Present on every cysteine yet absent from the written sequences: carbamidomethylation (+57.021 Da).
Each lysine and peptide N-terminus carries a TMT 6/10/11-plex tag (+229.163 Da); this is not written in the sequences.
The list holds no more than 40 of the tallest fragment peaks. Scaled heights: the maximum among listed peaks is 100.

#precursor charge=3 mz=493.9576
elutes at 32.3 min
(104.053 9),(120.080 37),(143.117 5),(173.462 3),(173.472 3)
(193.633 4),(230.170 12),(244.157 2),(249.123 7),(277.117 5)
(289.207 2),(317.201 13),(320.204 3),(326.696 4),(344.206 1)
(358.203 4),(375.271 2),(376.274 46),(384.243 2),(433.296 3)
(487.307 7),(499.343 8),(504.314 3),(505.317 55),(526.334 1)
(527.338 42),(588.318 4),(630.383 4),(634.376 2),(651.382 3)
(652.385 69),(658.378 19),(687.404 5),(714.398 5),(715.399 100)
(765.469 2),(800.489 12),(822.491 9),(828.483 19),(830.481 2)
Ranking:
1) SPLMGIFEK (99%)
Mods: only the fixed ones
Cleavages seen: 7 of 8
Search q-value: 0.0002
Taxon: Chaetomium thermophilum
Measured neutral mass: 1478.851 Da
Stretches of unproven order: P2-L3
Assignments:
Imm-M: 104.053
Imm-F: 120.080
cleaved tag: 230.170
y2-H2O²⁺: 244.157
internal FE-CO: 249.123
internal FE: 277.117
a1: 289.207
b1: 317.201
y3²⁺: 326.696
y1: 376.274
y2-H2O: 487.307
a3: 499.343
y2: 505.317
b3: 527.338
a4: 630.383
y3-H2O: 634.376
y3: 652.385
b4: 658.378
a5: 687.404
b5: 715.399
y4: 765.469
a6: 800.489
y5: 822.491
b6: 828.483

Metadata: The sample analysed here came from Thermochaetoides thermophila. Conditions of this sample: strain: CGMCC 3.17990; material: mycelium; medium: CCM medium; time: 3 days growth; temperature: 30, 50 and 55 °C mixed in one TMT set; fraction: 3. Cleaved with trypsin. The instrument was Q Exactive Plus, and the fragmentation method was HCD.